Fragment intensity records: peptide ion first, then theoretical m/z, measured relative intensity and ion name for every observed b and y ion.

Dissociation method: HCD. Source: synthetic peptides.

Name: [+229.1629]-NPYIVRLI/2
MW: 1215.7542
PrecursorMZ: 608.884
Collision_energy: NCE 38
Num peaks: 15
132.102 5 y1
245.186 10 y2
344.213 100 b1
401.287 7 y3
437.281 2 y7++
441.266 6 b2
486.795 53 b6++
500.355 7 y4
543.337 4 b7++
604.329 42 b3
613.440 8 y5
717.413 49 b4
776.503 7 y6
816.482 14 b5
873.556 75 y7

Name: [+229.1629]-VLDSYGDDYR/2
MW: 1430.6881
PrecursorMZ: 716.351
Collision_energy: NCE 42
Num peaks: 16
175.119 69 y1
329.239 23 b1
338.182 100 y2
442.323 7 b2
453.209 11 y3
557.350 25 b3
568.236 1 y4
644.382 11 b4
807.445 2 b5
864.466 2 b6
875.353 11 y7
979.493 3 b7
990.380 2 y8
1094.520 3 b8
1103.464 2 y9
1257.584 3 b9

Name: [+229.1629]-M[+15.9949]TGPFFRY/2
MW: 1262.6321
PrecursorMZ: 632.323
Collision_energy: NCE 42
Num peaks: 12
182.081 5 y1
338.182 5 y2
377.206 4 b1
478.253 4 b2
485.251 4 y3
535.275 17 b3
632.319 5 y4
729.372 8 y5
779.396 8 b5
786.393 100 y6
887.441 30 y7
926.464 1 b6

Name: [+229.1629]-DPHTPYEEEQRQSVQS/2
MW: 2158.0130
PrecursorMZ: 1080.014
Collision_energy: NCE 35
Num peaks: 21
345.197 100 b1
442.250 4 b2
579.309 17 b3
680.357 12 b4
704.369 2 y6
806.384 3 b11++
832.427 13 y7
907.919 12 y15++
913.929 2 b13++
961.470 5 y8
963.463 4 b14++
1027.492 6 b15++
1069.515 2 b7
1090.512 7 y9
1219.555 3 y10
1327.600 3 b9
1382.618 3 y11
1479.671 34 y12
1580.719 10 y13
1717.778 2 y14
1814.830 21 y15

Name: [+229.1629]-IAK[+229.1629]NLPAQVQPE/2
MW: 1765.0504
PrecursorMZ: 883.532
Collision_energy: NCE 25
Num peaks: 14
245.113 12 y2
343.254 1 b1
373.172 3 y3
583.887 1 b7++
647.916 6 b8++
697.450 17 b9++
761.479 100 b10++
768.389 3 y7
810.006 1 b11++
998.676 6 b5
1166.766 1 b7
1294.825 2 b8
1393.893 5 b9
1521.952 4 b10

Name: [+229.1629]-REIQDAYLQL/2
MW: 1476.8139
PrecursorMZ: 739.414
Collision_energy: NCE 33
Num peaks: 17
132.102 3 y1
260.160 23 y2
373.245 6 y3
386.271 4 b1
436.245 91 b5++
471.764 42 b6++
515.314 3 b2
553.296 100 b7++
607.345 1 y5
609.838 71 b8++
628.398 2 b3
673.867 74 b9++
756.457 3 b4
871.484 13 b5
942.521 10 b6
1105.584 21 b7
1218.668 17 b8

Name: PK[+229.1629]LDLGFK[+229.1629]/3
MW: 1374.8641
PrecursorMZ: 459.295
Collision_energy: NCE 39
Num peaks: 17
228.163 10 b2++
262.176 2 y2++
284.705 10 b3++
342.218 68 b4++
376.276 62 y1
398.760 1 b5++
427.271 1 b6++
455.318 53 b2
523.344 35 y2
568.402 6 b3
580.366 100 y3
639.913 8 y7++
683.429 24 b4
693.450 24 y4
808.477 11 y5
853.534 1 b6
921.561 2 y6

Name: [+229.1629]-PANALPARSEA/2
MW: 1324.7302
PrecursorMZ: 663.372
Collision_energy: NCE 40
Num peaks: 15
306.130 4 y3
398.260 5 b2
462.231 8 y4
510.811 17 b8++
512.303 38 b3
533.268 6 y5
554.327 5 b9++
583.340 100 b4
618.849 9 b10++
630.321 70 y6
696.424 92 b5
743.405 19 y7
814.442 24 y8
864.514 6 b7
928.485 15 y9

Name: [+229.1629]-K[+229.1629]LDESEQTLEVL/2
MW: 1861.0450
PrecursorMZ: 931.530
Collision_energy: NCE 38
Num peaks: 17
132.102 6 y1
231.170 9 y2
473.297 5 y4
580.832 43 b6++
587.428 9 b1
644.861 100 b7++
695.385 87 b8++
700.512 3 b2
751.927 20 b9++
815.539 9 b3
816.448 24 b10++
865.982 1 b11++
944.582 4 b4
1031.614 3 b5
1160.656 8 b6
1288.715 5 b7
1389.763 3 b8

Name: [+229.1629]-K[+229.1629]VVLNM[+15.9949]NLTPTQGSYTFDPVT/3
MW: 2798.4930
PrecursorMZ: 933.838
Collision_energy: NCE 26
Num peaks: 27
219.134 3 y2
316.187 55 y3
393.286 1 b3++
431.214 17 y4
449.828 1 b4++
506.850 1 b5++
578.282 2 y5
580.367 4 b6++
587.428 1 b1
637.389 5 b7++
679.330 3 y6
686.497 1 b2
693.931 23 b8++
744.455 100 b9++
785.565 1 b3
842.393 1 y7
843.505 12 b11++
907.534 21 b12++
936.045 8 b13++
979.561 14 b14++
1061.093 11 b15++
1111.616 12 b16++
1185.151 10 b17++
1242.664 59 b18++
1312.606 3 y12
1386.854 4 b8
1487.902 11 b9

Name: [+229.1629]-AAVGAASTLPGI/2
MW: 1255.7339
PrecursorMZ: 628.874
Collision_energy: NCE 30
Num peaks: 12
189.123 2 y2
286.176 100 y3
301.207 1 b1
372.244 2 b2
399.260 3 y4
471.313 5 b3
528.334 3 b4
599.371 12 b5
670.409 10 b6
757.441 7 b7
858.488 18 b8
971.572 21 b9

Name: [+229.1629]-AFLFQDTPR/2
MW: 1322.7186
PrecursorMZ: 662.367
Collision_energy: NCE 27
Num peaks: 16
175.119 9 y1
272.172 12 y2
301.207 19 b1
373.219 100 y3
448.276 11 b2
488.246 2 y4
561.360 14 b3
616.305 3 y5
708.428 10 b4
763.373 8 y6
836.487 6 b5
876.457 6 y7
951.514 72 b6
1023.526 13 y8
1052.561 14 b7
1149.614 2 b8